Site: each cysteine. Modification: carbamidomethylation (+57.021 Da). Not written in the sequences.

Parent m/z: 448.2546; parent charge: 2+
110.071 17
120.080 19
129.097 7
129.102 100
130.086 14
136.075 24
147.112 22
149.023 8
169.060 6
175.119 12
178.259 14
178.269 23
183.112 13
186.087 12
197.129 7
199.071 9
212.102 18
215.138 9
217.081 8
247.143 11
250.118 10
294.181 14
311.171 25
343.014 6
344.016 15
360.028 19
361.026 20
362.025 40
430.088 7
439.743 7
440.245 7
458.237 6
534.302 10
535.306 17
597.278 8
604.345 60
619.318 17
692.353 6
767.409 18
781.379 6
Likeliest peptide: KYPNVFK
Certainty: 98%
Modifications: none
Molecular formula: C44H66N10O10
Calculated mass: 894.4963 Da
Share of listed intensity explained: 47%
Bonds covered: 4 of 6
Residues whose order the peaks leave open: P3-V5
Fragment assignments: y1-18 (129.102) | y5 (604.345) | int. PNV (311.171) | imm(Y) (136.075) | y1 (147.112) | imm(F) (120.080) | y6 (767.409) | y1-17 (130.086) | y2 (294.181) | precursor-17^2 iso1 (440.245) | precursor-17^2 (439.743) | int. PNVF (458.237)

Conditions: Conditions of this sample: organism: Papio (baboon). Digest: trypsin. Spectra were acquired by HCD fragmentation; the instrument was Orbitrap Fusion Lumos.